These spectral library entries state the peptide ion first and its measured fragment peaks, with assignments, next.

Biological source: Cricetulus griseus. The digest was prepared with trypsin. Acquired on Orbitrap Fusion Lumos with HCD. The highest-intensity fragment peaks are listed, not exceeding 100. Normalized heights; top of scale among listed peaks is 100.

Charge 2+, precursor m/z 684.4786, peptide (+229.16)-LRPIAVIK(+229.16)
120.0809   2
134.8694   3
136.0757   3
149.0448   7
155.1259   2
167.0553   4
173.1494   4
175.1187   4
175.1563   3
178.2565   9
178.2632   32
183.1492   2
186.1529   4
188.1596   3
211.1438   2
221.0842   7
223.0641   3
225.0427   16
229.1663   2
230.1701   69 whole tag
239.0948   11
247.1773   2
248.1806   40
281.0515   2
282.1805   4 internal PIA
285.0096   13
299.0617   8
313.2437   2
315.2592   7 a1
329.2386   2
330.2704   2
341.0186   10
343.2545   14 b1
344.2867   2
355.0702   13
359.0289   52
368.1574   4
376.2763   30 y1
381.2497   4 internal PIAV
418.9946   5
429.0885   4
440.3013   3 b6++
454.3339   4
457.3333   30
473.3280   3
482.3288   14 b2-NH3
489.3603   13 y2
498.4656   2
499.3560   14 b2
500.3395   2
513.3556   6 y7++
574.3394   2
579.3824   2 b3-NH3
588.4285   7 y3
597.4050   2
598.4100   4
605.4158   4
607.4198   5
609.3844   2
652.4040   3
659.4650   10 y4
663.0732   2
663.4681   11
671.3841   3
675.4745   6 precursor-H2O++
675.9656   100 precursor-NH3++
681.4937   3
692.4647   5 b4-NH3
726.6876   2
736.4111   2
763.5029   11 b5-NH3
772.5495   3 y5
834.5718   3
844.4937   2
851.6011   7 a6
862.5716   13 b6-NH3
869.6022   44 y6
879.5970   7 b6
964.6872   14 a7
972.5383   3
975.6547   6 b7-NH3
992.6821   8 b7
1008.6752   7 y7-NH3
1010.6925   18
1025.7087   2 y7
1059.7140   2
1121.7577   3
1138.7888   13
1154.7911   2
1171.8115   3
1178.7834   2
1192.7972   11
1193.8013   13
1195.8085   12
1196.8040   20
1209.8242   48
1210.8269   49
1212.8342   40
1213.8318   89
1241.8275   2
ID confidence: 99%

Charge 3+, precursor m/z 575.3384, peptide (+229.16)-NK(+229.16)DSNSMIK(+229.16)
141.1023   3
155.1261   5
169.0973   4
173.1496   6
175.1190   7
175.1564   6
178.2562   5
178.2628   39
186.1530   6
188.1597   8
222.1571   4
229.1668   4
230.1703   100 whole tag
240.1344   7
247.1964   3
248.1809   39
313.2440   3
315.2599   6
337.2426   4
342.1303   5
343.2549   8
344.2141   4 b1
345.1978   6
372.7617   4
376.2763   48 y1
408.2513   4
408.7525   32 b3++
452.2680   6 b4++
463.6323   3
473.3269   7
475.3436   3
489.3607   16 y2
495.2925   4
502.7838   11
509.2904   13 b5++
538.8083   14
543.3436   9
543.8007   8 b6-H2O++
552.8061   19 b6++
557.3634   5
558.3448   7
566.3642   3
566.8571   6
569.0028   3
569.3330   8 precursor-H2O+++
569.6632   15 precursor-NH3+++
602.8448   3
604.3290   16
607.3616   8
609.3208   5 b7-H2O++
618.3264   15 b7++
620.4013   8 y3
646.3979   5
658.3723   3
660.3729   6
662.3806   6
674.8682   6 b8++
683.8724   3
707.4327   11 y4
720.4456   4
739.4101   3
743.4471   3
747.9213   13
774.9296   6
775.4293   7
775.9318   9
782.9416   4
783.4409   34
784.4418   38
785.4438   64
798.4398   3
805.3829   4
806.4849   6
816.4963   5 b3
821.4749   3 y5
908.5085   15 y6
919.5660   3
920.5693   5
974.5784   3
990.6051   5
991.6053   19
994.6158   17
1023.5364   5 y7
1079.5172   3
1081.5297   3
1104.6039   4 b6
1192.6077   3
1194.6085   3
1207.6512   5 a7
1210.6206   3
1235.6467   5 b7
1390.7225   4
1393.7231   3
1397.7499   3
1398.7349   3
1407.7456   9
1409.7498   10
1411.7482   9
1413.7683   10
1415.7606   19
ID confidence: 99%